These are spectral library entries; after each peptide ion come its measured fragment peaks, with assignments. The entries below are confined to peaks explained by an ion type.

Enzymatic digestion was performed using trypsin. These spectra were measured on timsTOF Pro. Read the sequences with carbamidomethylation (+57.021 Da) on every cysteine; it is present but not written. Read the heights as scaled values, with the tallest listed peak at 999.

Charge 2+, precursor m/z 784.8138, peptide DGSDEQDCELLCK
[307.149,210][y2] [375.115,389][b4] [420.225,264][y3] [504.158,174][b5]
[533.310,351][y4] [662.356,143][y5] [727.300,115][y12^2] [776.311,404][precursor-NH3^2]
[822.379,539][y6] [937.416,999][y7] [1065.469,329][y8] [1194.511,275][y9]
How sure: high

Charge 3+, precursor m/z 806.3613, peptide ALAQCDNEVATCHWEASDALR
[256.167,20][b3] [561.301,24][y5] [632.337,73][y6] [673.303,103][y11^2]
[708.820,170][y12^2] [758.354,72][y13^2] [937.410,117][y16^2] [947.459,85][y8]
[1084.524,70][y9] [1626.725,51][y14-H2O] [1644.734,44][y14] [1758.781,168][y15]
[1873.816,253][y16] [2016.820,80][y17-NH3] [2033.841,934][y17] [2144.888,396][y18-NH3]
[2161.898,588][y18] [2215.917,255][y19-NH3] [2232.932,999][y19] [2417.063,427][precursor]
How sure: high